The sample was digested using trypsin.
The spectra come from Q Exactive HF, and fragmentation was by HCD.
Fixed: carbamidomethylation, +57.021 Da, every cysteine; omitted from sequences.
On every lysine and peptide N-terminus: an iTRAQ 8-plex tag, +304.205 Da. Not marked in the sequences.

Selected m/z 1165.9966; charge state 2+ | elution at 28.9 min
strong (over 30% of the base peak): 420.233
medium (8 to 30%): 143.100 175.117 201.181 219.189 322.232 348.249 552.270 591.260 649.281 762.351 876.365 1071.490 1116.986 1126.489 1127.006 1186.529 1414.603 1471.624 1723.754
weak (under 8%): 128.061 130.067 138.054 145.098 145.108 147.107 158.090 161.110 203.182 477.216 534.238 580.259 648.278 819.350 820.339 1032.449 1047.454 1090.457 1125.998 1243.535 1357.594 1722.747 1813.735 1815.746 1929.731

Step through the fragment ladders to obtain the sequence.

For the precursor at m/z 1165.9966 in charge state 2+, the neutral mass is 2329.979 Da.

Stepping through the y ions from the C-terminus, beginning from water plus a proton (19.018):
y1 175.117: +156.099 = R
y? 477.216: +302.099 = a stretch that the mass alone does not identify
y? 534.238: +57.022 = G
y? 591.260: +57.022 = G
y? 648.278: +57.018 = G
y? 819.350: +171.072 = a gap consistent with G + N
y? 876.365: +57.015 = G
y? 1032.449: +156.084 = a gap consistent with R, or G + V
y? 1186.529: +154.080 = a gap consistent with G + P
y? 1243.535: +57.006 = G
y? 1357.594: +114.059 = maybe N, or G + G
y? 1414.603: +57.009 = G
y? 1471.624: +57.021 = G
What is left from the last y ion to MH+: 859.36 = a stretch that the mass alone does not identify

Reading the b ions from the N-terminus, with a proton (1.007) as the start:
b1 420.233: +419.226 = D with the terminal +304.21
b2 580.259: +160.026 = C(+57.02)

From b 580.259, y 1471.624 and the neutral mass: 280.11 = a stretch that the mass alone does not identify

That gives DC(280.11 Da)GG(114.059 Da)G(154.080 Da)(156.084 Da)G(171.072 Da)GGG(302.099 Da)R; these steps do not settle the rest.

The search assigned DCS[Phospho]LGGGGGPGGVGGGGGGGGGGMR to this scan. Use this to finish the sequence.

- S[Phospho]L: calculated 280.082, observed 280.11
- GG: calculated 114.043, observed 114.059
- PG: calculated 154.074, observed 154.080
- GV: calculated 156.090, observed 156.084
- GGG: calculated 171.064, observed 171.072
- GGGM: calculated 302.105, observed 302.099
The peptide's calculated mass is 2329.984 Da.

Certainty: 99%
Explained peaks:
mz,ion
175.117,y1
477.216,y5
534.238,y6
591.260,y7
648.278,y8
819.350,y11
876.365,y12
1032.449,y14
1186.529,y16
1243.535,y17
1357.594,y19
1414.603,y20
1471.624,y21
420.233,b1
580.259,b2
158.090,y1-NH3
1813.735,y24-H3PO4
649.281,b3-H3PO4
762.351,b4-H3PO4
1047.454,b9-H3PO4
552.270,a2
1116.986,precursor-H3PO4^2